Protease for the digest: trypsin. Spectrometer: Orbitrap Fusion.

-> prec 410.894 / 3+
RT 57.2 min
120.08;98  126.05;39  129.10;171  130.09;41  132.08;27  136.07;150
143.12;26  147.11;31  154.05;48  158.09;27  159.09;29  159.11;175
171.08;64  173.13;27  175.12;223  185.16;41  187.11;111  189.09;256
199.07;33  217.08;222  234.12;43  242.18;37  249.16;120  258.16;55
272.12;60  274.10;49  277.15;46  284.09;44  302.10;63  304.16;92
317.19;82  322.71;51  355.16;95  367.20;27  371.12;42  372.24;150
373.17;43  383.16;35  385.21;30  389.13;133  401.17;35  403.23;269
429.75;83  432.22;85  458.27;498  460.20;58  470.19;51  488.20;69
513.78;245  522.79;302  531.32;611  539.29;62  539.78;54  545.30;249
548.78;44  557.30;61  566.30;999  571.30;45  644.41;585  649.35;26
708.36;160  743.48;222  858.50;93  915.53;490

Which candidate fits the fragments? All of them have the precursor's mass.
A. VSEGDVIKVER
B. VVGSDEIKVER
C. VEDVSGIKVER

Option A, VSEGDVIKVER.

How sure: high, 99%
Peaks accounted for: 175.12 = y1 +R, 304.16 = y2 +E, 403.23 = y3 +V, 531.32 = y4 +K, 644.41 = y5 +I, 322.71 = y5++, 743.48 = y6 +V, 372.24 = y6++, 858.50 = y7 +D, 429.75 = y7++, 915.53 = y8 +G, 458.27 = y8++, 522.79 = y9++ +E, 566.30 = y10++ +S, 187.11 = b2 +VS, 373.17 = b4 +EG, 488.20 = b5 +D, 158.09 = y1-NH3, 513.78 = y9-H2O++, 557.30 = y10-H2O++, 355.16 = b4-H2O, 470.19 = b5-H2O, 159.11 = a2, 460.20 = a5, 189.09 = internal-SE-CO, 199.07 = internal-SE-H2O, 217.08 = internal-SE, 242.18 = internal-IK, 272.12 = internal-GDV, 274.10 = internal-SEG, 284.09 = internal-EGD-H2O, 302.10 = internal-EGD, 385.21 = internal-GDVI, 389.13 = internal-SEGD, 401.17 = internal-EGDV